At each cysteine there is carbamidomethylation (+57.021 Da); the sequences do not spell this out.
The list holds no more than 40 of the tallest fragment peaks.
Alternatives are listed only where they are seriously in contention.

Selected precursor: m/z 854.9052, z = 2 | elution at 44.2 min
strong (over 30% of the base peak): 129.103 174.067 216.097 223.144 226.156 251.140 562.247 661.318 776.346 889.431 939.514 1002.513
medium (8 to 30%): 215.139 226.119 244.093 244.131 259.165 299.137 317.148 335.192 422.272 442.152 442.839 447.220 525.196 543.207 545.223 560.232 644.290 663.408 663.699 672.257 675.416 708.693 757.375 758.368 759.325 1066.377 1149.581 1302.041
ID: TNTNEFLIDVDKGEN (0.99)
Share of listed intensity explained: 53%
Bonds covered: 9 of 14
From protein: Tissue factor (F3, P13726)
Residues: 202-216
Protein's organism: Homo sapiens
Order taken from the database: T1-N2, N4-E5, K12-N15
Assignments: 216.097 b2, 244.093 y2-H2O, 244.131 internal DK, 299.137 b3-H2O, 317.148 b3, 447.220 y4, 543.207 b5-NH3, 545.223 y5-NH3, 560.232 b5, 562.247 y5, 644.290 y6-NH3, 661.318 y6, 759.325 y7-NH3, 776.346 y7, 889.431 y8, 1002.513 y9, 1149.581 y10

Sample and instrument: Material from Homo sapiens was analysed. Fragmentation was done with HCD.